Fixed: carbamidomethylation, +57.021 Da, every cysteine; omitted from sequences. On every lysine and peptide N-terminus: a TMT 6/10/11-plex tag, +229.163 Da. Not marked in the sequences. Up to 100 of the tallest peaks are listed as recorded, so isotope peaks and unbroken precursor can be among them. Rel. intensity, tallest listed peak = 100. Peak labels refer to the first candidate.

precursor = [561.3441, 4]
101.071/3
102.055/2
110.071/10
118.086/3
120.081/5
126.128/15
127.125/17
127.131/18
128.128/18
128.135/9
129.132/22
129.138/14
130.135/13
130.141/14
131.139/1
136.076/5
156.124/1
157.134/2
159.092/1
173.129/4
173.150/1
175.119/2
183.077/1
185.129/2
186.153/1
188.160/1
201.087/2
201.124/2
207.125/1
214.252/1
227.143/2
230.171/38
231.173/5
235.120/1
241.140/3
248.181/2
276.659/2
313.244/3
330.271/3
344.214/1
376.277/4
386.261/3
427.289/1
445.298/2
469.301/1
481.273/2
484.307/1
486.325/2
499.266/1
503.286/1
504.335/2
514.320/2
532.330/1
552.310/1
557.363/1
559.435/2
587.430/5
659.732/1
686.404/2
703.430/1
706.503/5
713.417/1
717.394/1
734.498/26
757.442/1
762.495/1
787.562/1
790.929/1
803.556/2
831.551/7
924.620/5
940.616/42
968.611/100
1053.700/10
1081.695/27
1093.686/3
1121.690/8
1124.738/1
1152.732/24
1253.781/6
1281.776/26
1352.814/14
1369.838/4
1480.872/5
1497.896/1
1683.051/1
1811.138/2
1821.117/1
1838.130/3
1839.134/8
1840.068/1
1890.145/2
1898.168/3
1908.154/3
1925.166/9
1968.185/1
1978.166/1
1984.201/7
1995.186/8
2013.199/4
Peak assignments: 118.086 -> y1 +V, 762.495 -> y5, 587.430 -> b1 +K, 734.498 -> b2 +F, 831.551 -> b3 +P, 968.611 -> b4 +H, 1081.695 -> b5 +L, 1152.732 -> b6 +A, 1281.776 -> b7 +E, 1352.814 -> b8 +A, 1480.872 -> b9 +Q, 1838.130 -> b10 +K, 1925.166 -> b11 +S, 1821.117 -> b10-NH3, 559.435 -> a1, 706.503 -> a2, 803.556 -> a3, 940.616 -> a4, 1053.700 -> a5, 1124.738 -> a6, 1253.781 -> a7, 1121.690 -> precursor(2+), 157.134 -> int(LA-CO), 173.129 -> int(SL-CO), 183.077 -> int(AE-H2O), 185.129 -> int(LA), 201.087 -> int(AE), 201.124 -> int(SL), 207.125 -> int(PH-CO), 235.120 -> int(PH), 427.289 -> int(KS-H2O), 445.298 -> int(KS), 486.325 -> int(QK), 514.320 -> int(KSS-H2O), 532.330 -> int(KSS), 557.363 -> int(AQK), 686.404 -> int(EAQK), 101.071 -> Imm-Q, 102.055 -> Imm-E, 110.071 -> Imm-H, 120.081 -> Imm-F, 230.171 -> cleaved tag, 126.128 -> tag reporter, 127.125 -> tag reporter, 127.131 -> tag reporter, 128.128 -> tag reporter, 128.135 -> tag reporter, 129.132 -> tag reporter, 129.138 -> tag reporter, 130.135 -> tag reporter, 130.141 -> tag reporter, 131.139 -> tag reporter, 231.173 -> cleaved tag+i
Proposed sequence: KFPHLAEAQKSSLV
Conf.: 0.99
Theoretical neutral mass: 2241.3454 Da | Mass error: +0.9 ppm | Intensity explained: 83% | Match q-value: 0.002 | Protein: Large ribosomal subunit protein uL29m (MRPL47, Q9HD33) | Residues: 237-250 | Measured neutral mass: 2241.347 Da

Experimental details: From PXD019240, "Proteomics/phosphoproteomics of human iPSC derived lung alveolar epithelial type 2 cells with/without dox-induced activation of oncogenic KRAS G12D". Derived from Homo sapiens. Experimental condition: strain: iPSC line with NKX2-1 GFP and SFTPC tdTomato reporters; material: iPSC-derived alveolar epithelial type 2 cells; genotype: doxycycline-inducible KRAS G12D in AAVS1; extract: whole proteome; tmt mix: doxycycline vs vehicle. Digest: trypsin. The mass spectrometer was Q Exactive HF-X. The peak lists were processed by MaxQuant, which moves fragments of known charge to their 1+ m/z.